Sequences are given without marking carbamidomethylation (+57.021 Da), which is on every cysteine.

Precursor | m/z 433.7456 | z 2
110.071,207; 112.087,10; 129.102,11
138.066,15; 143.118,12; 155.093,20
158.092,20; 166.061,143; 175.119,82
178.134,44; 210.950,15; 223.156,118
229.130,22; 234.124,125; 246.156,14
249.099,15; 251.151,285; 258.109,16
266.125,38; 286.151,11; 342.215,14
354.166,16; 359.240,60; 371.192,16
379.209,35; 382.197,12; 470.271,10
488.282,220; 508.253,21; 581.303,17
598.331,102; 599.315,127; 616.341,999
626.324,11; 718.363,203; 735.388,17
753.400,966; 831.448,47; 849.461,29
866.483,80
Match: LHQELAR, probability 99%
Molecular formula: C37H63N13O11; Theoretical neutral mass: 865.4770 Da; Mass error: -0.4 ppm; Cleavages seen: 6 of 6; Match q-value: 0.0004; Observed mass: 865.477 Da; Residues the ladder does not order: none
Ions assigned:
110.071 imm H
112.087 imm R-NH3
158.092 y1-NH3
175.119 y1
223.156 a2
229.130 y2-NH3
246.156 y2
251.151 b2
258.109 internal QE
266.125 internal HQ
342.215 y3-NH3
359.240 y3
371.192 internal QEL
379.209 b3
470.271 y4-H2O
488.282 y4
508.253 b4
598.331 y5-H2O
599.315 y5-NH3
616.341 y5
735.388 y6-H2O
753.400 y6
866.483 prec

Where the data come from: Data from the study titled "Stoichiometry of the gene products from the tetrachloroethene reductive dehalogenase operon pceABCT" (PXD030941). Enzyme: trypsin. The instrument used was Orbitrap Exploris 480.